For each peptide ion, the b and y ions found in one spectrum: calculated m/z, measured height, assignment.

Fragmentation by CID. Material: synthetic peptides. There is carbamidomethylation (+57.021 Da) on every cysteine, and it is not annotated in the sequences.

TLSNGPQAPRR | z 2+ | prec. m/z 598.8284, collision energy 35
175.12	230	y1
215.14	90	b2
302.17	30	b3
314.19	30	y5(2+)
362.71	60	y6(2+)
391.23	230	y7(2+)
416.21	30	b4
428.27	250	y3
448.25	160	y8(2+)
473.24	50	b5
491.76	619	y9(2+)
499.31	90	y4
511.77	30	b10(2+)
548.30	170	y10(2+)
570.29	80	b6
627.37	10	y5
698.35	40	b7
724.42	110	y6
769.38	50	b8
781.44	90	y7
866.44	10	b9
895.49	30	y8
982.52	70	y9
1022.54	999	b10

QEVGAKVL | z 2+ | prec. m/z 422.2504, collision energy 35
132.10	110	y1
231.17	110	y2
258.11	130	b2
293.70	240	y6(2+)
356.70	270	b7(2+)
357.18	150	b3
358.22	60	y7(2+)
359.27	999	y3
430.30	60	y4
485.24	40	b5
487.32	430	y5
586.39	260	y6
613.33	60	b6
712.40	70	b7
715.43	20	y7

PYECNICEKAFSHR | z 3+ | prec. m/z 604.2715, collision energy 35
175.12	30	y1
261.12	160	b2
273.64	10	y4(2+)
309.16	30	y5(2+)
312.18	20	y2
373.21	60	y6(2+)
390.17	100	b3
399.21	100	y3
437.73	20	y7(2+)
517.75	130	y8(2+)
546.28	160	y4
550.20	150	b4
574.29	130	y9(2+)
597.75	230	b9(2+)
617.32	180	y5
631.31	90	y10(2+)
633.27	30	b10(2+)
664.24	30	b5
706.80	20	b11(2+)
711.32	350	y11(2+)
745.41	70	y6
750.32	50	b12(2+)
775.85	999	y12(2+)
777.32	120	b6
818.85	90	b13(2+)
857.38	609	y13(2+)
874.45	40	y7
937.35	20	b7
1034.48	60	y8
1066.40	40	b8
1194.49	10	b9
1261.61	10	y10

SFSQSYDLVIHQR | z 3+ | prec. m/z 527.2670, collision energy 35
235.11	100	b2
322.14	10	b3
383.24	30	y6(2+)
440.24	20	y3
450.20	20	b4
553.32	10	y4
565.80	100	y9(2+)
629.83	60	y10(2+)
673.35	999	y11(2+)

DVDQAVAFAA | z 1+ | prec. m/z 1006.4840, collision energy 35
529.23	20	b5
628.29	70	b6
699.33	150	b7
846.40	639	b8
917.44	999	b9

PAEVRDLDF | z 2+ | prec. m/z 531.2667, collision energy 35
166.09	60	y1
169.10	60	b2
281.11	80	y2
298.14	70	b3
334.67	60	b6(2+)
391.21	60	b7(2+)
394.20	10	y3
397.21	30	b4
448.73	999	b8(2+)
509.22	30	y4
553.31	40	b5
665.33	90	y5
668.34	70	b6
764.39	120	y6
781.42	130	b7
893.44	290	y7
896.45	150	b8
964.47	110	y8

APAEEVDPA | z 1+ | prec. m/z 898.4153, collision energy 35
369.18	20	b4
498.22	70	b5
597.29	170	b6
659.29	20	y6
712.31	999	b7
809.37	40	b8
827.38	20	y8

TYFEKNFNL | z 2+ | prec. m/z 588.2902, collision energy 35
246.14	60	y2
265.12	330	b2
393.21	20	y3
412.19	70	b3
456.23	140	y7(2+)
507.26	20	y4
522.74	410	b8(2+)
537.77	20	y8(2+)
541.23	100	b4
635.35	100	y5
669.32	20	b5
764.39	170	y6
783.37	30	b6
911.46	999	y7
930.44	110	b7
1044.48	60	b8